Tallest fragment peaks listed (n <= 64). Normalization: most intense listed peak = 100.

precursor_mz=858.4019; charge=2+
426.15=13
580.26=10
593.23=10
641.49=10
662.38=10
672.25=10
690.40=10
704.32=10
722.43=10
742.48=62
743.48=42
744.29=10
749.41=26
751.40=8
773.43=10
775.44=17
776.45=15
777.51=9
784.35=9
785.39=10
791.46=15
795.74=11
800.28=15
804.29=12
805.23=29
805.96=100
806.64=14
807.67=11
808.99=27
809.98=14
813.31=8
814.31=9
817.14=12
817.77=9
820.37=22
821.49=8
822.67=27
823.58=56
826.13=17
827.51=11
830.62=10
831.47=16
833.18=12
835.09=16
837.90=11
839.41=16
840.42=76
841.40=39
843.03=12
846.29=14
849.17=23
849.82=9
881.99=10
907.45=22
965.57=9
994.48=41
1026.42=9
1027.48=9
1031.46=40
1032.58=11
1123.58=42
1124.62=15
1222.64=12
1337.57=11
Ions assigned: 662.38 y6; 749.41 y7 +S; 820.37 y8 +A; 907.45 y9 +S; 994.48 y10 +S; 1123.58 y11 +E; 1222.64 y12 +V; 1337.57 y13 +D; 593.23 b6; 722.43 b7 +E; 704.32 b7-H2O; 1026.42 a11; 821.49 y8+i; 1124.62 y11+i
Rank 1: ASGYDVESSASSDSILK
Match confidence: 99%
Mods: none
Precursor mass error: -0.3 ppm
Backbone bonds with an ion: 8 of 16
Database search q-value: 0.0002
Measured neutral mass: 1714.789 Da

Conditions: Only two runs are present: one labelled as a control and one labelled 'PDSSalt', probably a salt treatment or a different sample type. The protease used was trypsin. Fragmentation = CID. Low-resolution MS/MS; allow 0.5 m/z on fragment masses.